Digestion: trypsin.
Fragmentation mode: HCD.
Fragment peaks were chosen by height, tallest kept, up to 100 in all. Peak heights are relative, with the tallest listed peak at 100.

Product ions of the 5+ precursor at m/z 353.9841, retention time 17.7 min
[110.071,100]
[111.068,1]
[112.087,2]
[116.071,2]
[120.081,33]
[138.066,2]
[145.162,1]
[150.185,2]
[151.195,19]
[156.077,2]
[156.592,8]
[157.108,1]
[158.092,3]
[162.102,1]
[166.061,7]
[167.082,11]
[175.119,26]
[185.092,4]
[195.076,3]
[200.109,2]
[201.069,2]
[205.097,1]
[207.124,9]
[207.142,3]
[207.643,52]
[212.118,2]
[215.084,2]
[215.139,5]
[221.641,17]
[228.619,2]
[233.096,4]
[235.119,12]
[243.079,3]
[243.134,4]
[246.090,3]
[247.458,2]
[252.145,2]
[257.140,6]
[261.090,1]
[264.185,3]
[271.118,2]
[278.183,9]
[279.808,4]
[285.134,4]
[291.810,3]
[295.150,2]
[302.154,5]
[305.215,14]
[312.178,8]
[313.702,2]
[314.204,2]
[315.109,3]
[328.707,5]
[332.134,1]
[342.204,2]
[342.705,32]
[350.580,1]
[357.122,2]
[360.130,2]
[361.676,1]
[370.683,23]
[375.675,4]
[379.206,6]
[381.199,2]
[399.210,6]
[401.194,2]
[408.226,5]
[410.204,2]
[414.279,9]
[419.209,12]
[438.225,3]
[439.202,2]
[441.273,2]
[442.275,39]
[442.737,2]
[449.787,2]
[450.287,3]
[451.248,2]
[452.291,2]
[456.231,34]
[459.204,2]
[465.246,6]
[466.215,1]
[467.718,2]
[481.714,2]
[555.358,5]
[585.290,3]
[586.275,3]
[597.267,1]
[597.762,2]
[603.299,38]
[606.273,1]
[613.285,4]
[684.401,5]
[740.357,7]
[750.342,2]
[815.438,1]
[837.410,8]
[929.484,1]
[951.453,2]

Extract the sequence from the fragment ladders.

The neutral mass calculated from the precursor m/z 353.9841 and charge 5+ is 1764.884 Da.

The y series goes from the C-terminus, and its starting value is water plus a proton (19.018):
y1 175.119: +156.101 = R
y2 312.178: +137.059 = H
y3 399.210: +87.032 = S
y4 456.231: +57.021 = G
y5 603.299: +147.068 = F
y6 740.357: +137.058 = H
y7 837.410: +97.053 = P
y8 951.453: +114.043 = N
MH+ minus the last y ion: 814.44 = an unassigned stretch

Reading from the N-terminal end, the b series starts at a proton (1.007):
b1 442.275: +441.268 = H with the terminal +304.21
b2 555.358: +113.083 = L/I
b3 684.401: +129.043 = E
b4 815.438: +131.037 = M
b5 929.484: +114.046 = N

matched_peptide = (+304.21)-HLEMNPHFGSHR; calculated_mass = 1764.880 Da. Note that the steps do not separate L from I.

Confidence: 0.99
Matched peaks: 110.071: Imm-H, 112.087: Imm-R-17, 120.081: Imm-F, 156.592: y2^2, 157.108: y1-18, 158.092: y1-17, 175.119: y1, 200.109: y3^2, 205.097: FG internal, 207.124: PH-28 internal, 215.139: LE-28 internal, 221.641: b1^2, 228.619: y4^2, 233.096: EM-28 internal, 235.119: PH internal, 243.079: EM-18 internal, 243.134: LE internal, 246.090: MN internal, 247.458: y6^3, 257.140: HF-28 internal, 261.090: EM internal, 278.183: b2^2, 279.808: y7^3, 285.134: HF internal, 295.150: y2-17, 302.154: y5^2, 305.215: tag ion, 312.178: y2, 342.705: b3^2, 350.580: precursor-17^5, 361.676: y6-18^2, 370.683: y6^2, 381.199: y3-18, 399.210: y3, 408.226: b4^2, 410.204: y7-18^2, 414.279: a1, 419.209: y7^2, 438.225: y4-18, 439.202: y4-17, 442.275: b1, 456.231: y4, 465.246: b5^2, 467.718: y8-17^2, 555.358: b2, 585.290: y5-18, 586.275: y5-17, 597.267: y10-18^2, 597.762: y10-17^2, 603.299: y5, 606.273: y10^2, 684.401: b3, 740.357: y6, 815.438: b4, 837.410: y7, 929.484: b5, 951.453: y8